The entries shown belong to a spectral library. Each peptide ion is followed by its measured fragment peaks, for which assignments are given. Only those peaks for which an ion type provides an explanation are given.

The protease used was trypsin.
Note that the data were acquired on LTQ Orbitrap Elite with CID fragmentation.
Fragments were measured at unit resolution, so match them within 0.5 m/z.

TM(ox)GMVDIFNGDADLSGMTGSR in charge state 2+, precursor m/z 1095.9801
420.25: 155 y4,
608.33: 409 y6,
609.30: 125 y6 isotope,
633.32: 217 b6-H2O,
695.34: 615 y7,
746.37: 126 b7-H2O,
764.38: 188 b7,
808.40: 398 y8,
809.44: 178 y8 isotope,
923.51: 269 y9,
994.50: 193 y10,
1109.52: 182 y11,
1166.51: 628 y12,
1167.61: 200 y12 isotope,
1280.58: 671 y13,
1281.62: 282 y13 isotope,
1427.65: 999 y14,
1428.75: 719 y14 isotope,
1540.83: 199 y15,
1541.67: 204 y15 isotope,
1565.69: 137 b15-H2O,
1655.76: 464 y16,
1656.68: 264 y16 isotope,
1754.84: 151 y17,
1755.97: 136 y17 isotope,
1942.86: 124 y19
Assignment confidence: 85%
Other possibilities: TMGM(ox)VDIFNGDADLSGMTGSR, probability 10%